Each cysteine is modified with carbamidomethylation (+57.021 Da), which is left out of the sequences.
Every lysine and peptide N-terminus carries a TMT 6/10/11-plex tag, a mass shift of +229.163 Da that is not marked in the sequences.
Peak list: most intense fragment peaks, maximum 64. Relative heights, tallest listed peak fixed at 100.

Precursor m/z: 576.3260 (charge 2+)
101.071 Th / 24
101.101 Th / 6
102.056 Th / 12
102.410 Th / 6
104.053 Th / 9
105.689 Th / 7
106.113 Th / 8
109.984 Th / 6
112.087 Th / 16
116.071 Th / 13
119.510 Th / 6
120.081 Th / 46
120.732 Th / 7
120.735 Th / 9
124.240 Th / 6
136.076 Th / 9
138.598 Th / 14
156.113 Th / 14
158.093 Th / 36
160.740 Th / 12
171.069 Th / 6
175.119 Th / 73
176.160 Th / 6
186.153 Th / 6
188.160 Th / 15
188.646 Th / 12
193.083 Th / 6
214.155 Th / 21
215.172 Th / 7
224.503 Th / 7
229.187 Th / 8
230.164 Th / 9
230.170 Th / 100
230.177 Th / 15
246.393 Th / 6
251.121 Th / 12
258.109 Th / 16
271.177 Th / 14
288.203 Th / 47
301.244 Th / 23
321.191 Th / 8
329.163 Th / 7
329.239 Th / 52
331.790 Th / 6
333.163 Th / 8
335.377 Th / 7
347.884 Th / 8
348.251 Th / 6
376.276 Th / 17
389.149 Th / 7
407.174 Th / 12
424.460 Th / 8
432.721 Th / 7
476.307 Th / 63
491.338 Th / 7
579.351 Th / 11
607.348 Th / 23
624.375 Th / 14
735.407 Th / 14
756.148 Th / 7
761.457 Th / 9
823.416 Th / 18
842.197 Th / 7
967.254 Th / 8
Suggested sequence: VFMQELR
Match probability: 0.98
Runners-up: none in contention
Modifications: only the fixed ones
Formula: C49[13C]4H87N12[15N]O13S
Monoisotopic mass: 1150.6372 Da
Mass error: +0.3 ppm
Bonds covered: 6 of 6
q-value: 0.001
Species: Drosophila melanogaster
Order not fixed by the main ion series: none
Explained peaks:
  230.170 whole tag
  175.119 y1+
  476.307 b2+
  329.239 b1+
  288.203 y2+
  120.081 immonium F
  158.093 y1-NH3+
  101.071 immonium Q
  607.348 b3+
  301.244 a1+
  823.416 y6+
  112.087 immonium R-NH3
  258.109 int(QE)
  271.177 y2-NH3+
  735.407 b4+
  102.056 immonium E
  407.174 int(FMQ)
  579.351 a3+
  104.053 immonium M
  389.149 int(MQE)

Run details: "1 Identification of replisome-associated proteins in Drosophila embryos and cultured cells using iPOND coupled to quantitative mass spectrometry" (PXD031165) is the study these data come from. organism=Drosophila melanogaster. The sample: material: whole embryos; time: 3-5 h after egg laying (post-MZT); extract: iPOND streptavidin pull-down of EdU-labelled nascent chromatin; multiplexed conditions: EdU pulse and thymidine chase replicates. The enzyme used for digestion was trypsin. These are HCD spectra.